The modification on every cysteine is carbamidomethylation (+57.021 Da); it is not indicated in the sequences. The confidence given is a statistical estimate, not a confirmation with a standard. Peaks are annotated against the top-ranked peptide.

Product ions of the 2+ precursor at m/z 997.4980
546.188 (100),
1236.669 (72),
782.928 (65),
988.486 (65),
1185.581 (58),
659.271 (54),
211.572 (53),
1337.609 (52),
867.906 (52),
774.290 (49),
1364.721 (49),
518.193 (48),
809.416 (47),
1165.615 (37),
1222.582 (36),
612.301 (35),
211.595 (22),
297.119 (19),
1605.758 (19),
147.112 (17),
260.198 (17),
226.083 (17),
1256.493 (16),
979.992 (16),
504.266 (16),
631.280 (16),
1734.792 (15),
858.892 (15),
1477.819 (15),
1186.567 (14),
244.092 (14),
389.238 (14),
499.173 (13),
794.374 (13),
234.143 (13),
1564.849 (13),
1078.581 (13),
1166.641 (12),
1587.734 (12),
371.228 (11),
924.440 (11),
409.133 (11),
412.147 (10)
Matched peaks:
147.112: y1
260.198: y2
389.238: y3
504.266: y4
809.416: y7
1078.581: y9
1165.615: y10
1236.669: y11
1364.721: y12
1477.819: y13
1564.849: y14
782.928: y14++
244.092: b2
1185.581: b11
1605.758: b15
1734.792: b16
867.906: b16++
924.440: b17++
371.228: y3-H2O
226.083: b2-H2O
297.119: b3-H2O
412.147: b4-H2O
499.173: b5-H2O
1587.734: b15-H2O
794.374: b15-H2O++
858.892: b16-H2O++
988.486: precursor-H2O++
Assignment: ENADSLQASLRPHADELK
Posterior probability: 99%
Mods: none; Elemental formula: C83H136N26O31; Mass error: -2.5 ppm; Matched intensity: 57%; Backbone bonds with an ion: 12 of 17; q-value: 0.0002; Species: Homo sapiens; Measured neutral mass: 1992.981 Da; Residues the ladder does not order: E1-N2, A3-D4, L10-R11, P12-A14

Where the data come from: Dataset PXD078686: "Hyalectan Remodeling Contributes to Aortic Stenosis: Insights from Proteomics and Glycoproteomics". The sample originates from Homo sapiens. The protease used was trypsin. MS/MS on Q Exactive HF, fragmentation by HCD.